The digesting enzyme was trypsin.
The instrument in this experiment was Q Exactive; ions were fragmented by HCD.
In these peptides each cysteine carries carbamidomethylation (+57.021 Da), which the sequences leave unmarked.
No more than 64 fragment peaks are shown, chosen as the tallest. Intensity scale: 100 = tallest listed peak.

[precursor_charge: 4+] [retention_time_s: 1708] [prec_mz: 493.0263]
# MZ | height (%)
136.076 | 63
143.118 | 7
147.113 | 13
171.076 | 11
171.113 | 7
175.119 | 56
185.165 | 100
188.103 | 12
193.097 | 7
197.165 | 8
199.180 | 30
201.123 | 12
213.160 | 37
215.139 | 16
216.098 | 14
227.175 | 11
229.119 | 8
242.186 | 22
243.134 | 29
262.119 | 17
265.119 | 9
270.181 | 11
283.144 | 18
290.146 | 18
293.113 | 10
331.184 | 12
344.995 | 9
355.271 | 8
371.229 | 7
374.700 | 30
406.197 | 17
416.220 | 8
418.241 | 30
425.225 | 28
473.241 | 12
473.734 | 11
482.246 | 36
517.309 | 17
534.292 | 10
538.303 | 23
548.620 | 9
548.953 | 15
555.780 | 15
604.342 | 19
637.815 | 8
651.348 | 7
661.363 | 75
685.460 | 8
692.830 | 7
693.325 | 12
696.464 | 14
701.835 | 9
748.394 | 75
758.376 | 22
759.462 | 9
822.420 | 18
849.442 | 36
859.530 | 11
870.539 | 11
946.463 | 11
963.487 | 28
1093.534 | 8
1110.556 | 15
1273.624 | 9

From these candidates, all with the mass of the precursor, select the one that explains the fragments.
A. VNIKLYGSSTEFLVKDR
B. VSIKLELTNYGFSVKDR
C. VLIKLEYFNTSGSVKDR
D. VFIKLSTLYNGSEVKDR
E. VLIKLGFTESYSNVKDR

(C)

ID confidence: high
Fragment matches:
m/z 136.076: imm(Y)
m/z 175.119: y1
m/z 185.165: a2
m/z 188.103: NT-CO internal
m/z 199.180: LI-CO internal
m/z 213.160: b2
m/z 215.139: LE-CO internal
m/z 216.098: NT internal
m/z 227.175: LI internal
m/z 242.186: IK internal
m/z 243.134: LE internal
m/z 262.119: FN internal
m/z 265.119: EY-CO internal
m/z 290.146: y2
m/z 293.113: EY internal
m/z 331.184: y6^2+
m/z 355.271: LIK internal
m/z 371.229: KLE internal
m/z 374.700: y7^2+
m/z 406.197: LEY internal
m/z 416.220: y8-H2O^2+
m/z 418.241: y3
m/z 425.225: y8^2+
m/z 473.241: y9-H2O^2+
m/z 473.734: y9-NH3^2+
m/z 482.246: y9^2+
m/z 517.309: y4
m/z 534.292: KLEY internal
m/z 548.620: y14^3+
m/z 548.953: y14^3+ isotope
m/z 555.780: y10^2+
m/z 604.342: y5
m/z 661.363: y6
m/z 692.830: y12-H2O^2+
m/z 693.325: y12-NH3^2+
m/z 696.464: b6
m/z 701.835: y12^2+
m/z 748.394: y7
m/z 758.376: y13^2+
m/z 822.420: y14^2+
m/z 849.442: y8
m/z 859.530: b7
m/z 946.463: y9-NH3
m/z 963.487: y9
m/z 1093.534: y10-NH3
m/z 1110.556: y10
m/z 1273.624: y11